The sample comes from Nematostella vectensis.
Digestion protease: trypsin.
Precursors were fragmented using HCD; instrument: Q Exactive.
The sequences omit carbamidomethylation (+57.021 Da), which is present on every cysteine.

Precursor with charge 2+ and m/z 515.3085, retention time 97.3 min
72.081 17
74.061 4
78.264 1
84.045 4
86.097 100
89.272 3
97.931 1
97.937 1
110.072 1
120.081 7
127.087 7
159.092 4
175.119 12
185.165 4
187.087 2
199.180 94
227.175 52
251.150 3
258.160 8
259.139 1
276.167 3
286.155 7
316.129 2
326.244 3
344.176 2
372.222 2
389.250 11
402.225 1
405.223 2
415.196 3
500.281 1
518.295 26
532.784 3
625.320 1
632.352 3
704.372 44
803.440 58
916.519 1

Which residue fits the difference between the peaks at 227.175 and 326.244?
A residue mass of 99.068, that of valine (V), matches the observed gap of 99.069.

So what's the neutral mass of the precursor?
It is 1028.602 Da, since (m/z − 1.00728) × 2 gives that value.

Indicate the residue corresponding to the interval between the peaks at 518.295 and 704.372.
The peaks are 186.077 apart, matching tryptophan (W) with residue mass 186.079.

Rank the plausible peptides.
LIVWELTR 0.99

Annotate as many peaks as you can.
72.081: V immonium, 74.061: T immonium, 84.045: E-H2O immonium, 86.097: L/I immonium, 159.092: W immonium, 175.119: y1, 199.180: a2, 227.175: b2, 258.160: internal VW-CO, 259.139: y2-NH3, 276.167: y2, 286.155: internal VW, 316.129: internal WE, 326.244: b3, 344.176: y5-NH3 2+, 372.222: y3-NH3, 389.250: y3, 402.225: y6 2+, 415.196: internal VWE, 500.281: y4-H2O, 518.295: y4, 704.372: y5, 803.440: y6, 916.519: y7

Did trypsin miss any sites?
None were missed.

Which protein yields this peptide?
Small ribosomal subunit protein RACK1 (NEMVEDRAFT_v1g167953, A7S9A5), residues 40 to 47.

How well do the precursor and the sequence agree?
Theoretical m/z = 515.3082, thus error = +0.6 ppm.

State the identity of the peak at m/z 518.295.
m/z 518.295 is assigned as y4, that is, the last 4 residues (ELTR), charge 1+.